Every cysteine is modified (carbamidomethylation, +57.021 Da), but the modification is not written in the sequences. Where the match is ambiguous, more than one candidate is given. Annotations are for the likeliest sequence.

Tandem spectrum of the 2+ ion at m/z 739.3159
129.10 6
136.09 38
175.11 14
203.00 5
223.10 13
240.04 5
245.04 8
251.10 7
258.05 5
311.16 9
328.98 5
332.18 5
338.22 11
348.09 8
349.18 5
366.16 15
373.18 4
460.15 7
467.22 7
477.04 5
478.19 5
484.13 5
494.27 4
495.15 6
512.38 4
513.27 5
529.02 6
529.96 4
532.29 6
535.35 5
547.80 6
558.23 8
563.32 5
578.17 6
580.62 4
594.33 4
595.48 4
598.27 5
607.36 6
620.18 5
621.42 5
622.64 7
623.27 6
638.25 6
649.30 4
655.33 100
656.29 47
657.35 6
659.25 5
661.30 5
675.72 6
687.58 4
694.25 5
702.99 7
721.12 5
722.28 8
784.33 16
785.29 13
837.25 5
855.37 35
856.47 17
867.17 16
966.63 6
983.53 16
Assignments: 175.11 -> y1+ | 338.22 -> y2+ | 558.23 -> y4+ | 655.33 -> y5+ | 784.33 -> y6+ | 855.37 -> y7+ | 983.53 -> y8+ | 251.10 -> b2+ | 366.16 -> b3+ | 495.15 -> b4+ | 623.27 -> b5+ | 694.25 -> b6+ | 638.25 -> y5-NH3+ | 348.09 -> b3-H2O+ | 223.10 -> a2+ | 467.22 -> a4+ | 656.29 -> y5+ iso1 | 856.47 -> y7+ iso1
Shortlist: {"YSDEQAEPGYYR": 0.99}
Mods: none; Formula: C65H88N16O24; Monoisotopic mass: 1476.6157 Da; Precursor mass error: +1.0 ppm; Explained intensity: 53%; Backbone bonds with an ion: 9 of 11; Order not fixed by the main ion series: Y1-S2, G9-Y10

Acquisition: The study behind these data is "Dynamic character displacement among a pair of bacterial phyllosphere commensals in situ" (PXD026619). Species in the dataset: Rhizobium sp. Leaf68 and Sphingomonas sp. Leaf257. The enzyme used for digestion was trypsin. Setup: Orbitrap Fusion, HCD. The fragment scans are low resolution (about ±0.5 m/z).